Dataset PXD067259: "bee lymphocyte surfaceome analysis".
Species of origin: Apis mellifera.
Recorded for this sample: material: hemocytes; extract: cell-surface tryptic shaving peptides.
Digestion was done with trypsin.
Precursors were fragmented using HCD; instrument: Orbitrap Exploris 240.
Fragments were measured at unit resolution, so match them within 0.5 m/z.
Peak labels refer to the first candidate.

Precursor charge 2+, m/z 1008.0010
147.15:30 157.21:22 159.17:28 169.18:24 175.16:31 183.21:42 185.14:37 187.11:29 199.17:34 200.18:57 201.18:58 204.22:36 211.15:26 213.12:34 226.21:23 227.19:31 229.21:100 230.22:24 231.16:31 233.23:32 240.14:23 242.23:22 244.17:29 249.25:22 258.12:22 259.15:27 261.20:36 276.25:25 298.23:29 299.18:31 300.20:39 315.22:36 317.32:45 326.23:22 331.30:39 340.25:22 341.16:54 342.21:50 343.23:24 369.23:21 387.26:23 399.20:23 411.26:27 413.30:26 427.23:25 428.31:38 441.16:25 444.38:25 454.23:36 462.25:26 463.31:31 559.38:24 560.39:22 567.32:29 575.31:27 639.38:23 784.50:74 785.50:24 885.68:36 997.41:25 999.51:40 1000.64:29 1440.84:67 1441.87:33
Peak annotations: y1 +K 147.15, y3 +LA 331.30, y4 +I 444.38, y5 +D 559.38, y7 +PQ 784.50, y8 +T 885.68, y9 +D 1000.64, y13 1440.84, b2 +LD 229.21, b3 +A 300.20, b4 +Q 428.31, b5 +F 575.31, y2-H2O 200.18, b2-H2O 211.15, b4-NH3 411.26, a2 201.18, y7 iso1 785.50, y13 iso1 1441.87
Possible peptides:
1) LDAQFPDEVDTPQDILAK (prob. 99%)
Chemical formula: C89H139N21O32
Precursor error: -1.0 ppm
Matched intensity: 36%
Cleavages seen: 11 of 17
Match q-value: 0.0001